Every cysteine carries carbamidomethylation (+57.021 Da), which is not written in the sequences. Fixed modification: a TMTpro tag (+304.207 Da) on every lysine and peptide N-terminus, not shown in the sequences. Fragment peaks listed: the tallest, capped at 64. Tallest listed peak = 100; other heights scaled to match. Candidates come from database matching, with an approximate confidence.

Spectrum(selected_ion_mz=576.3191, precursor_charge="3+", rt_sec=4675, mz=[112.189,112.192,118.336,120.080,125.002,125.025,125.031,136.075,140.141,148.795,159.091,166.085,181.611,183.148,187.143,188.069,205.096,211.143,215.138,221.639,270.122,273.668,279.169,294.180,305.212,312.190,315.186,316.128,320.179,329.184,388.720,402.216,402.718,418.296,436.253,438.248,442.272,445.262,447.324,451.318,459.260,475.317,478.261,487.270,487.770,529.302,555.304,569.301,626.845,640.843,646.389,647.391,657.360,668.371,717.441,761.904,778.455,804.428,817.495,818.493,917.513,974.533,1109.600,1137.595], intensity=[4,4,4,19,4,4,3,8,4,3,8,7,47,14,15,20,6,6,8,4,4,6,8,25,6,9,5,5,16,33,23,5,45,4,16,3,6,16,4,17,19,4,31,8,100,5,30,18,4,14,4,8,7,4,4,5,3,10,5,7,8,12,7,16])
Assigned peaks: y1 166.085, y2 279.169, b1 442.272, b1++ 221.639, b2 529.302, b3 657.360, b3++ 329.184, b4 804.428, b4++ 402.718, b5 917.513, b5++ 459.260, b6 974.533, b6++ 487.770, b7 1137.595, b7++ 569.301, b3-H2O++ 320.179, a7 1109.600, internal PI-CO 183.148, internal IT-CO 187.143, internal PI 211.143, internal IT 215.138, internal PIT-H2O 294.180, internal PIT 312.190, imm F 120.080, imm Y 136.075, tag ion 305.212
Proposed peptide: HSQFIGYPITLF
Reliability: 99%
Other candidates: none found
Elemental formula: C78[13C]7H124N16[15N]2O20
Precursor error: -3.5 ppm
Cleavages seen: 9 of 11
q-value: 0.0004
Observed mass: 1725.935 Da
Cleavage: one end was not made by the enzyme
Stretches of unproven order: P8-T10

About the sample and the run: The sample was obtained from Homo sapiens. Experimental condition: material: Merkel cell carcinoma cells. The enzyme used for digestion was trypsin. These are HCD spectra acquired on Orbitrap Eclipse.